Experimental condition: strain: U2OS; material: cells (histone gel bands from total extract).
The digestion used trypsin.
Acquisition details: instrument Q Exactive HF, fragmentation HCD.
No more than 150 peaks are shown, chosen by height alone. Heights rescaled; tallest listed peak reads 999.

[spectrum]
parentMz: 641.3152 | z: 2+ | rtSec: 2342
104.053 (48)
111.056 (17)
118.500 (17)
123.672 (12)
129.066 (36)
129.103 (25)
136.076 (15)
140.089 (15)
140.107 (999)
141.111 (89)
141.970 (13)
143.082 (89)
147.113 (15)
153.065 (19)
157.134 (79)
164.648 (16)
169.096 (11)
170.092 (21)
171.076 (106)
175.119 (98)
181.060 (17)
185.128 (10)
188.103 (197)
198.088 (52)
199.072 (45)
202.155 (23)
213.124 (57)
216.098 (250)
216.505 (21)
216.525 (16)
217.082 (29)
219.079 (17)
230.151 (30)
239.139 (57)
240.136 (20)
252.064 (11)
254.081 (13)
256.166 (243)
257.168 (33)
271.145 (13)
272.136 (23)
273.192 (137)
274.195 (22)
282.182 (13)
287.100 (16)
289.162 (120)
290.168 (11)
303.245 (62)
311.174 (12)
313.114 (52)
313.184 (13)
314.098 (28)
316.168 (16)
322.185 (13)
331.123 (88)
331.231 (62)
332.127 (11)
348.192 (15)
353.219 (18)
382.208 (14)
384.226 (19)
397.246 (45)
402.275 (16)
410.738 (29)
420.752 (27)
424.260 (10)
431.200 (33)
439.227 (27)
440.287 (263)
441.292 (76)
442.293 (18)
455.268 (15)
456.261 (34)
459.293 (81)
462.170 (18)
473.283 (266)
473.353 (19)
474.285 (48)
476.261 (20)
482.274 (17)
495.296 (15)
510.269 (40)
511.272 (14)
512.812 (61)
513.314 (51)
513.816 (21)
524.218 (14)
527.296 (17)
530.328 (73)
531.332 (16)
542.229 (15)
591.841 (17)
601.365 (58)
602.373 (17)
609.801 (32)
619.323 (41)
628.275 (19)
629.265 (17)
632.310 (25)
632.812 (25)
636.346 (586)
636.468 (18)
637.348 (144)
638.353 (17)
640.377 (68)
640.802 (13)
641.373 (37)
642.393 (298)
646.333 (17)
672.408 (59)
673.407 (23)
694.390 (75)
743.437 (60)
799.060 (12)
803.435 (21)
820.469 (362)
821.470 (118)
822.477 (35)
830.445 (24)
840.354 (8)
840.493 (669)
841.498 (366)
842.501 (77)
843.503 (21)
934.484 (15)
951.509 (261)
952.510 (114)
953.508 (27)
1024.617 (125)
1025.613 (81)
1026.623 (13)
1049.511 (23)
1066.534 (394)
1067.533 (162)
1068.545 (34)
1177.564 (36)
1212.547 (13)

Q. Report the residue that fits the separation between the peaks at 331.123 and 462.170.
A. The match is methionine (M): gap 131.047, residue mass 131.040.

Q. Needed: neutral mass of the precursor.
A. By the relation M = (m/z − 1.00728) × 2, M is 1280.616 Da.

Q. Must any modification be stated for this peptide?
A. Yes, it has propionylation on K5 and propionylation on K7.

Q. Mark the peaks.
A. 636.346 (y4), 1066.534 (y7), 820.469 (y5), 473.283 (y3), 951.509 (y6), 216.098 (b2), 188.103 (a2), 1067.533 (y7 M+1), 637.348 (y4 M+1), 289.162 (y2), 821.470 (y5 M+1), 952.510 (y6 M+1), 175.119 (y1), 331.123 (b3), 313.114 (b3-H2O), 198.088 (b2-H2O), 104.053 (immonium M), 474.285 (y3 M+1), 199.072 (b2-NH3), 619.323 (y4-NH3), 822.477 (y5 M+2), 456.261 (y3-NH3), 1068.545 (y7 M+2), 217.082 (TD internal), 410.738 (y5++), 314.098 (b3-NH3), 953.508 (y6 M+2), 632.812 (p-H2O++ M+1), 632.310 (p-H2O++), 1049.511 (y7-NH3), 272.136 (y2-NH3), 803.435 (y5-NH3), 476.261 (y6++), 628.275 (b5-H2O), 462.170 (b4), 629.265 (b5-NH3), 638.353 (y4 M+2), 316.168 (MK[Propionyl] internal), 136.076 (immonium Y), 934.484 (y6-NH3), 348.192 (K[Propionyl]Y internal), 332.127 (b3 M+1), 290.168 (y2 M+1)

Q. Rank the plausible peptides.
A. NTDMK[Propionyl]YK[Propionyl]NR
How sure: highly likely, 90%

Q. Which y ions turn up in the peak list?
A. y1, y2, y3, y4, y5, y6 and y7.

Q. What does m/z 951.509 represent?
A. The ion observed at m/z 951.509 is y6. It represents the last 6 residues (MKYKNR), charge 1+.

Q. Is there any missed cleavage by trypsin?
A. Count: 0.